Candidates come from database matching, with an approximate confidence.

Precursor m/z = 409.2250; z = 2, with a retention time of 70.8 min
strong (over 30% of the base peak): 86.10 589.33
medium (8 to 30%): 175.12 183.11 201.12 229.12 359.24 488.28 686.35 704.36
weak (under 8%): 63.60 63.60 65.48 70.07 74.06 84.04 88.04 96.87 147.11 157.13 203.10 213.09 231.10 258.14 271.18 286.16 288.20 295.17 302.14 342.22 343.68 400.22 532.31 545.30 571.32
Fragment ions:
74.06,T immonium
84.04,E-H2O immonium
86.10,L/I immonium
88.04,D immonium
175.12,y1
201.12,a2
203.10,internal-TE-CO
213.09,internal-TE-H2O
229.12,b2
231.10,internal-TE
271.18,y2-NH3
286.16,y5-H2O^2
288.20,y2
295.17,y5^2
302.14,internal-TEA
342.22,y3-NH3
343.68,y6-H2O^2
359.24,y3
400.22,prec-H2O^2
488.28,y4
571.32,y5-H2O
589.33,y5
686.35,y6-H2O
704.36,y6
Best hit: LDTEAIR [0.99]
Modifications: none
Chemical formula: C34H60N10O13
Calculated monoisotopic mass: 816.4341 Da
Mass error: +1.6 ppm
Explained intensity: 88%
Bond coverage: 6 of 6
Order taken from the database: none

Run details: The study examines how naturally resistant marine Synechococcus cyanobacteria resist infection by specialist and generalist cyanophages, and whether resistance acts outside the cell (blocking entry) or inside it (arrest during infection). Proteomics was run on cyanobacterial cultures infected with cyanophages, plus an uninfected culture. Conditions of this sample: organism: Synechococcus; treatment: cyanophage infection. Protein cleavage by trypsin. Run on Q Exactive, fragmented with HCD.